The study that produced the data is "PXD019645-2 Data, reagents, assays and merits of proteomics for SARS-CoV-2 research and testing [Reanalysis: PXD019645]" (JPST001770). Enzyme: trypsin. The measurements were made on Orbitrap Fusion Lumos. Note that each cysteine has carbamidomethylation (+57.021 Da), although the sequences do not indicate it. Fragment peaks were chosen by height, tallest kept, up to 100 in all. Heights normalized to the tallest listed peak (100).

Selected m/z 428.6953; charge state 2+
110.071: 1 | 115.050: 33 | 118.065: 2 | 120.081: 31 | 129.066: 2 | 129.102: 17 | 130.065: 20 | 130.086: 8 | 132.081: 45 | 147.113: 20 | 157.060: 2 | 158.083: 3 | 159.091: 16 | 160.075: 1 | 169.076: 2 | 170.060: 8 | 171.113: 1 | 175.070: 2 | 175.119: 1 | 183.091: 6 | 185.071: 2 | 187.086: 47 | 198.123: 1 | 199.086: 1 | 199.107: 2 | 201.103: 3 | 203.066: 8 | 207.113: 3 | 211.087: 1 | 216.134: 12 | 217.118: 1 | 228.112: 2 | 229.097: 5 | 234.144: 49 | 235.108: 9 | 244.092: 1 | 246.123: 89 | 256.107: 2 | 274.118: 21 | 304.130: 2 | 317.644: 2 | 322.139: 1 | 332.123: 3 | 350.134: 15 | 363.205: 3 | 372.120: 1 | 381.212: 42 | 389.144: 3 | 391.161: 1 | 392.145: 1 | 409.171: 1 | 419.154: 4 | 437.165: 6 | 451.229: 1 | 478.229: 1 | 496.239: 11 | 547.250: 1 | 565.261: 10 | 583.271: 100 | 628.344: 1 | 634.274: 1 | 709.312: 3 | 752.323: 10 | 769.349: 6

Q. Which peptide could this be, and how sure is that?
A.
#1 SWSDFSK - near certain

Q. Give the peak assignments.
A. F immonium at 120.081, y1-H2O at 129.102, y1-NH3 at 130.086, y1 at 147.113, W immonium at 159.091, int. SD-CO at 175.070, int. SD at 203.066, int. FS-CO at 207.113, y2-H2O at 216.134, y2-NH3 at 217.118, y2 at 234.144, int. FS at 235.108, a2 at 246.123, b2-H2O at 256.107, b2 at 274.118, int. SDF-H2O at 332.123, int. SDF at 350.134, y3-H2O at 363.205, y3 at 381.212, int. WSD at 389.144, int. SDFS at 437.165, y4-H2O at 478.229, y4 at 496.239, y5-H2O at 565.261, y5 at 583.271, y6-NH3 at 752.323, y6 at 769.349

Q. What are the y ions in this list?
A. y1, y2, y3, y4, y5 and y6.